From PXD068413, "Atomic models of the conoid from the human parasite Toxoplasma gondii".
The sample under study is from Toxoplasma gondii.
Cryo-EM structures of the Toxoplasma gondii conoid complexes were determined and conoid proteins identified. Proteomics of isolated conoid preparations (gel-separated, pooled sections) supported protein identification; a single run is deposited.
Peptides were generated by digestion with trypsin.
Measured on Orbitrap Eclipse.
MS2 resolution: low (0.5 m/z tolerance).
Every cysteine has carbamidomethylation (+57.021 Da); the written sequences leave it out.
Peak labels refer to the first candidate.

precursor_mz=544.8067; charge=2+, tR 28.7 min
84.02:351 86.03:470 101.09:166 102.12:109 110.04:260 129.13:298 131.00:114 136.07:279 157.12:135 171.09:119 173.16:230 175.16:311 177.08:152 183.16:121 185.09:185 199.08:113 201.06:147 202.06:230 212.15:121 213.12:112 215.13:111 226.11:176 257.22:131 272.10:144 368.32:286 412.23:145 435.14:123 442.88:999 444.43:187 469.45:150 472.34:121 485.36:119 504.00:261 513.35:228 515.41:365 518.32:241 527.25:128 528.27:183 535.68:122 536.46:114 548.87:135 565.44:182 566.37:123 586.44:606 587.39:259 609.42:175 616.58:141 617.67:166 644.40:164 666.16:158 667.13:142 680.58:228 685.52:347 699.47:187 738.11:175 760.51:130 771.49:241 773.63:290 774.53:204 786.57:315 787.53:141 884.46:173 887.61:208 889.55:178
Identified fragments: [(586.44, "y6"), (86.03, "immonium L/I"), (515.41, "y5"), (685.52, "y7"), (786.57, "y8"), (175.16, "y1"), (587.39, "y6 M+1"), (202.06, "b2"), (887.61, "y9"), (444.43, "y4 or y9++"), (185.09, "b2-NH3"), (787.53, "y8 M+1"), (257.22, "y2-NH3"), (485.36, "b5-H2O")]
Leading candidate: SNTTVAAGLVR (almost certain, 99%)
Formula: C45H81N15O16
Calculated mass: 1087.5986 Da
Precursor mass error: +0.3 ppm
Explained intensity: 29%
Cleavages seen: 6 of 10
Protein: CCR4-Not complex component, Not1 protein (TGME49_291140, S8F3L0)
Measured neutral mass: 1087.599 Da
Residues whose order the peaks leave open: S1-N2, A7-V10